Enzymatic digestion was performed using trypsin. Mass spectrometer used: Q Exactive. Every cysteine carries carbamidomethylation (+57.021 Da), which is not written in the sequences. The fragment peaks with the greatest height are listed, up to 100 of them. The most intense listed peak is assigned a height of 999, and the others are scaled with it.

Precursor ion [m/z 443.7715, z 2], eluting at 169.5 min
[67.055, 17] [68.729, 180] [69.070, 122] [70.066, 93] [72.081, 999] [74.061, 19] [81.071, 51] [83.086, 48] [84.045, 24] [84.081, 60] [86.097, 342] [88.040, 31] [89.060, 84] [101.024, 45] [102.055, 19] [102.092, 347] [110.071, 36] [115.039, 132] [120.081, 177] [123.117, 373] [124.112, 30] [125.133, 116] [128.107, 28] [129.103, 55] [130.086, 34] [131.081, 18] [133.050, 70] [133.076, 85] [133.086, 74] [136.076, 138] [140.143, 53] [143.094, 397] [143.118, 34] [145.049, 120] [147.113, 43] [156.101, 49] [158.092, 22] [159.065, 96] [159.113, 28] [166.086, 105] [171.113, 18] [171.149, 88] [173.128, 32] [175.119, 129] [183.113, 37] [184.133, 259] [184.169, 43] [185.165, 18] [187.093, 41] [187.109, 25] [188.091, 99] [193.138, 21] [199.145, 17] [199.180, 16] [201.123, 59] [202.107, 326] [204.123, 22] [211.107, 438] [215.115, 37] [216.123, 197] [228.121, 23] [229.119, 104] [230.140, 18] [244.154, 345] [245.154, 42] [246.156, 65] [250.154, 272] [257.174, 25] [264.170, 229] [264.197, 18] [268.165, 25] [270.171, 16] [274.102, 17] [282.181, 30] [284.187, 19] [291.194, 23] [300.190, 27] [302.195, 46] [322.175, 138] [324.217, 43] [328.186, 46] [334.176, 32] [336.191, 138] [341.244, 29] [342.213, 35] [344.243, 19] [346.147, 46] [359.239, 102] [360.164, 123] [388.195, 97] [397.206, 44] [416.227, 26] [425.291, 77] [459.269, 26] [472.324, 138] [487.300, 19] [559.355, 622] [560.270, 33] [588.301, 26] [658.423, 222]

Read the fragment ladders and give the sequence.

Precursor at m/z 443.7715 and 2+, hence neutral mass 885.528 Da.

The y series goes from the C-terminus, and its starting value is water plus a proton (19.018):
y1 175.119: +156.101 = R
y2 246.156: +71.037 = A
y3 359.239: +113.083 = L/I
y4 472.324: +113.085 = L/I
y5 559.355: +87.031 = S
y6 658.423: +99.068 = V
Gap from the last y ion to MH+: 228.11 = perhaps D + L/I, or E + V, or M + P (order unknown)

b ions read from the N-terminal end; the starting point is a proton (1.007):
b2 229.119: +228.112 = perhaps D + L/I, or E + V, or M + P (order unknown)
b3 328.186: +99.067 = V

These singly charged ions give only part of the sequence: [228.112 Da]VSLLAR. Any L could be I.

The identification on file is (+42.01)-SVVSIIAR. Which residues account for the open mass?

The gap of 228.112 is (+42.01)-SV, calculated 228.111.
The whole peptide comes to 885.528 Da, against 885.528 measured.

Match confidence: 0.99
Fragment ions:
  72.081 immonium V
  86.097 immonium L/I
  102.055 a1
  158.092 y1-17
  175.119 y1
  201.123 a2
  211.107 b2-18
  229.119 b2
  246.156 y2
  300.190 a3
  328.186 b3
  342.213 y3-17
  359.239 y3
  397.206 b4-18
  472.324 y4
  559.355 y5
  658.423 y6